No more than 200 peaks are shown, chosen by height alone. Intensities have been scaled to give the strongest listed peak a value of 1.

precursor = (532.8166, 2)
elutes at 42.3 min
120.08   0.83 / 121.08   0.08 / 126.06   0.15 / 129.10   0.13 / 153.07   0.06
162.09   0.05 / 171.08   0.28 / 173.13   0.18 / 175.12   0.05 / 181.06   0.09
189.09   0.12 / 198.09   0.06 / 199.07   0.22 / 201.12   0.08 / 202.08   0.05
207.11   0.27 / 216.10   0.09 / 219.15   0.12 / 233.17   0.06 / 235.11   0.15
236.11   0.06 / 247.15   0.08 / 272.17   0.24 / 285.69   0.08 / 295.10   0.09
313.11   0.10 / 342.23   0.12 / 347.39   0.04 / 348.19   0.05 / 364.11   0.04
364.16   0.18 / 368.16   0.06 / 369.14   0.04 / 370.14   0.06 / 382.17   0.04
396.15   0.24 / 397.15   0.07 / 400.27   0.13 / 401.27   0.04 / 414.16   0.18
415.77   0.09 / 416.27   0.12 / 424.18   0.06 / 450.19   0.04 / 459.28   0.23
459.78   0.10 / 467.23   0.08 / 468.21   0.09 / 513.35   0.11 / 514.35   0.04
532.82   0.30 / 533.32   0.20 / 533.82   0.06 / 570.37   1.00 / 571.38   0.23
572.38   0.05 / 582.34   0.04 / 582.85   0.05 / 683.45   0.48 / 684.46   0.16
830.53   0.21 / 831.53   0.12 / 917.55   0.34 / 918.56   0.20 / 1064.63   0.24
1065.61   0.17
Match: FSFLGLKPR
Estimated probability: 99%
Close rivals: -
Elemental formula: C52H81N13O11; Monoisotopic mass: 1063.6179 Da; Precursor mass error: +0.7 ppm; Backbone bonds with an ion: 8 of 8; Protein's organism: Homo sapiens
Peak identities:
570.37	y5
120.08	immonium F
683.45	y6
917.55	y8
532.82	p++
207.11	a2
1064.63	p
272.17	y2
459.28	y8++
571.38	y5 isotope
830.53	y7
533.32	p++ isotope
918.56	y8 isotope
364.16	b3-H2O
684.46	y6 isotope
235.11	b2
400.27	y3
831.53	y7 isotope
342.23	y6++
513.35	y4
459.78	y8++ isotope
415.77	y7++
121.08	immonium F isotope
285.69	y5++
533.82	p++ 2nd isotope
236.11	b2 isotope
348.19	int SFL
572.38	y5 2nd isotope
175.12	y1
514.35	y4 isotope
382.17	b3

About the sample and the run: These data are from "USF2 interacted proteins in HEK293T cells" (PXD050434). The sample was obtained from Homo sapiens. Sample details: strain: HEK293T; material: cells; genotype: overexpression of GFP-USF2; treatment: GFP-Trap pull-down (bait GFP-USF2); extract: GFP-Trap eluate. Protease used: trypsin. Acquired on Orbitrap Exploris 240 with HCD.